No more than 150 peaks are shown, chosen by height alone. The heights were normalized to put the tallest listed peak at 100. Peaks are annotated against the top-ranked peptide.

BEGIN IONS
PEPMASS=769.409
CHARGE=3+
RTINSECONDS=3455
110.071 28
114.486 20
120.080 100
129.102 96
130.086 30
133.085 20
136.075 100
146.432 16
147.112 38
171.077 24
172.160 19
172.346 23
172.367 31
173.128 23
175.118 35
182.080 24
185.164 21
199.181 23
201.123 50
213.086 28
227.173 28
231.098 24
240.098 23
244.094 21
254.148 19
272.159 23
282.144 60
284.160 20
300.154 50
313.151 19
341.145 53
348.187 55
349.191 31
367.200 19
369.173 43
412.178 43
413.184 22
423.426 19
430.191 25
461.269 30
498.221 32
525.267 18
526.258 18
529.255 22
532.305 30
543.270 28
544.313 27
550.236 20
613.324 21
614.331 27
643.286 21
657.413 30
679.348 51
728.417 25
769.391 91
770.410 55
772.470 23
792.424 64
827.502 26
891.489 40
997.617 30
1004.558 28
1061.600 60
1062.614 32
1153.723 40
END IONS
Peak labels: y1-H2O (129.102); y1-NH3 (130.086); y1 (147.112); b2-H2O (213.086); b2 (231.098); internal-TLG-H2O (254.148); internal-TLG (272.159); b3-H2O (341.145); y3 (348.187); b4-H2O (412.178); b4-H2O iso1 (413.184); b4 (430.191); y4 (461.269); b5-H2O (525.267); y5 (532.305); b5 (543.270); y6 (679.348); y7 (792.424); y8 (891.489); y10 (1061.600)
Best candidate: ETQAINSSLSTLGLVIM[+15.9949]ALSNK, secure, 99%
Modified residues: oxidation on M17 | Elemental formula: C98H172N26O35S | Monoisotopic mass: 2305.2199 Da | Share of listed intensity explained: 35% | Cleavages seen: 11 of 21 | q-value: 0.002 | Source protein: Kinesin-like protein KIFC1 (KIFC1, Q9BW19) | Species: Homo sapiens | Neutral mass: 2305.205 Da | Order not shown by the fragments: E1-T2, Q3-A4, N6-L12, G13-L14, S20-N21

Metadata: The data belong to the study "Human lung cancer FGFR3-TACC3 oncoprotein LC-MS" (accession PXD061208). The sample under study is from Homo sapiens. Experimental condition: strain: A549; material: cell lysate immunoprecipitate; genotype: FGFR3 overexpression; extract: anti-FLAG immunoprecipitation. Proteins were subjected to digestion with trypsin. Spectra from Orbitrap Exploris 480, fragmentation method HCD.